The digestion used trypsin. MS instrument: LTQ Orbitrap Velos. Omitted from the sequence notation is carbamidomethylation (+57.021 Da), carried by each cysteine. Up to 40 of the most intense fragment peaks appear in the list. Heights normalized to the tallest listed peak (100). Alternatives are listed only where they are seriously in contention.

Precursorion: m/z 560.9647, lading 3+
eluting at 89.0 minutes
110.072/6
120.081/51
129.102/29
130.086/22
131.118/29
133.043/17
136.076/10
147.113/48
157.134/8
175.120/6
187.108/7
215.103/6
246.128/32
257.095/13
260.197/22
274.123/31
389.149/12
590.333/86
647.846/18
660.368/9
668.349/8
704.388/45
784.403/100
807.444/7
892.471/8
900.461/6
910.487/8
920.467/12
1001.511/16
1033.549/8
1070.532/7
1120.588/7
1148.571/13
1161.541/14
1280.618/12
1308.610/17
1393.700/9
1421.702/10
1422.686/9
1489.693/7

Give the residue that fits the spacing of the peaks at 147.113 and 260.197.
The observed gap, 113.084, agrees with the residue mass of leucine or isoleucine (L/I), 113.084.

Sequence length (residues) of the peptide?
It has 13 residues.

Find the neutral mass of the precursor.
Computed: 1679.872 Da. Method: (m/z − 1.00728) × 3.

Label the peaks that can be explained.
imm F = 120.081, y1-H2O = 129.102, y1-NH3 = 130.086, imm C(cam) = 133.043, y1 = 147.113, a2 = 246.128, y2 = 260.197, b2 = 274.123, internal CLD = 389.149, y9++ = 590.333, y10++ = 647.846, y5 = 668.349, y11++ = 704.388, y12++ = 784.403, a11 = 1393.700, b11 = 1421.702

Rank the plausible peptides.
{"ICLDIRLETCFLK": "99%"}

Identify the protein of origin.
Fibrillin-1 (Fbn1, Q61554), residues 951 to 963.